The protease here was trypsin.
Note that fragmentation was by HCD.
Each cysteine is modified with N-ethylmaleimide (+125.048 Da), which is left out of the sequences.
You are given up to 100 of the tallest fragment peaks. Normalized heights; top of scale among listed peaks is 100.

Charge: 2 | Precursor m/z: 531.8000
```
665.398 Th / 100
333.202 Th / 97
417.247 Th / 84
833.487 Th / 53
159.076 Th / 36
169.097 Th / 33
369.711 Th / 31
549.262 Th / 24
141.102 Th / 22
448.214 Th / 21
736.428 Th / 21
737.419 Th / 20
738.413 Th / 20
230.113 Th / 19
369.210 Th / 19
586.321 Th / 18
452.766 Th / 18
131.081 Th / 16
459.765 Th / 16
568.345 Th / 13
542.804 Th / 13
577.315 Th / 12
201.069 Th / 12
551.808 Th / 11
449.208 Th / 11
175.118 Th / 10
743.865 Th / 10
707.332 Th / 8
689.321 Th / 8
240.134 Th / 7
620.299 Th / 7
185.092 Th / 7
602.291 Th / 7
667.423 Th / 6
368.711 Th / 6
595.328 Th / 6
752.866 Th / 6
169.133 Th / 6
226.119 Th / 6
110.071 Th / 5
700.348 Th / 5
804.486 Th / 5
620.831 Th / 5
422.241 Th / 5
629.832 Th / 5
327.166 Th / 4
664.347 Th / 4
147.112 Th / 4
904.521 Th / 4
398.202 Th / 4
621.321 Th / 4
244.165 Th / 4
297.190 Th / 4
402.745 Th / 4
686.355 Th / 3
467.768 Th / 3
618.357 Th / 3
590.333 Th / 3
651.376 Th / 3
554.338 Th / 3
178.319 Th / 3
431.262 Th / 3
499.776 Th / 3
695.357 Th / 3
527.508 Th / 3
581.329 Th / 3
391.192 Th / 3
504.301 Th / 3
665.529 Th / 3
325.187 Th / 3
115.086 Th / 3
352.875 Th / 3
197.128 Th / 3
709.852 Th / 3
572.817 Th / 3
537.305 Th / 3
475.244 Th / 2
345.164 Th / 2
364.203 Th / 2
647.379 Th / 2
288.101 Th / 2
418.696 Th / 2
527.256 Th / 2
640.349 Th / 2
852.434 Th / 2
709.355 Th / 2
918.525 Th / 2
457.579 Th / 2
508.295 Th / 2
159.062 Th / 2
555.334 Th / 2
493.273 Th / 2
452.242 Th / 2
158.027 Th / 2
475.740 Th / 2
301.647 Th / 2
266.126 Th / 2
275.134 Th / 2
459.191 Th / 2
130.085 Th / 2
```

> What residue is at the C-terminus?
That is lysine (K).

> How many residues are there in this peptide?
Residue count: 11.

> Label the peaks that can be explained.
{"y1": 147.112, "y2": 244.165, "y5": 568.345, "y6": 665.398, "y6(2+)": 333.202, "y7": 736.428, "y8": 833.487, "y8(2+)": 417.247, "y9": 904.521, "y9(2+)": 452.766, "b2": 159.076, "b3": 230.113, "b4": 327.166, "b5": 398.202, "y1-NH3": 130.085, "a2": 131.081, "AP-CO internal": 141.102, "AP internal": 169.097, "AAP internal": 240.134, "PLN internal": 325.187, "PPLN internal": 422.241, "PAPPLN internal": 590.333}

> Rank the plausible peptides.
1. SAAPAPPLNPK [firm]

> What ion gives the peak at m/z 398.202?
The signal at m/z 398.202 corresponds to b5, namely the first 5 residues (SAAPA), charge 1+.

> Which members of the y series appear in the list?
y1, y2, y5, y6, y7, y8 and y9.